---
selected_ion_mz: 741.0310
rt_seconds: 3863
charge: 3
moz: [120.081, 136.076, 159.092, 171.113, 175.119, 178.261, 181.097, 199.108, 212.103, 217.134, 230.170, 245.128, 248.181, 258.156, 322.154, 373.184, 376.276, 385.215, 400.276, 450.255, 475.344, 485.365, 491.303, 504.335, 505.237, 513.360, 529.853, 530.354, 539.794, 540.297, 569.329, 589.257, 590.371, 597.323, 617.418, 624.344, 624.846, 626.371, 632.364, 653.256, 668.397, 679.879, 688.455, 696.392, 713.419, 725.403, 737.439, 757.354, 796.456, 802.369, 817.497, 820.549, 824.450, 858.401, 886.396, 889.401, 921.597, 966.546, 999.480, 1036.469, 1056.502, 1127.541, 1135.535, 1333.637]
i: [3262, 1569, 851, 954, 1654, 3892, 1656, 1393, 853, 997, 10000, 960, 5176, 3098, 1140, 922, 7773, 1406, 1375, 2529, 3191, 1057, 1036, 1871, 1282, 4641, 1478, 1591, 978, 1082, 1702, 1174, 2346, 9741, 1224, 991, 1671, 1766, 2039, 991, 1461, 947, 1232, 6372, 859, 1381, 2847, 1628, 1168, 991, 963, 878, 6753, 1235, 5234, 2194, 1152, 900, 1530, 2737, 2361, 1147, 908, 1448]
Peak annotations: 175.12 [y1], 322.15 [y2], 653.26 [y5], 450.26 [b2], 597.32 [b3], 696.39 [b4], 824.45 [b5], 258.16 [y2-CH4SO], 373.18 [y3-CH4SO], 589.26 [y5-CH4SO], 802.37 [y7-CH4SO], 889.40 [y8-CH4SO], 1036.47 [y9-CH4SO], 1135.54 [y10-CH4SO], 1333.64 [y12-CH4SO], 569.33 [a3], 668.40 [a4], 796.46 [a5], 120.08 [Imm-F], 136.08 [Imm-Y], 230.17 [whole tag]
First choice: (tmt)-GYFVQPTVFSNVTDDM(ox)R
Estimated confidence: 90%
Alternative assignments: nothing close
Mods: a TMT 6/10/11-plex tag on the N-terminus and oxidation on M16
Formula: C96[13C]4H150N23[15N]O31S
Calculated monoisotopic mass: 2220.0724 Da
Precursor mass error: -0.6 ppm
Cleavages seen: 7 of 16
Residues the ladder does not order: G1-Y2, P6-V12, T13-D15

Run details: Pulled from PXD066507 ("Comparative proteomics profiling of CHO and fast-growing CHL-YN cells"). The sample derives from Cricetulus griseus. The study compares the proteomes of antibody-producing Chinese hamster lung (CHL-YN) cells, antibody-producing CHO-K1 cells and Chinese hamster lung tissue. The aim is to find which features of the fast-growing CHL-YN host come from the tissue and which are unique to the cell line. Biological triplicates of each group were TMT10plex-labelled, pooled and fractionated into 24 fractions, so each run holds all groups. Conditions of this sample: tmt channels: CHO-K1-IgG cells, CHL-YN-IgG cells, lung tissue (triplicates); fraction: 12. Protein digestion was performed with trypsin. Acquisition: HCD on Orbitrap Fusion Lumos.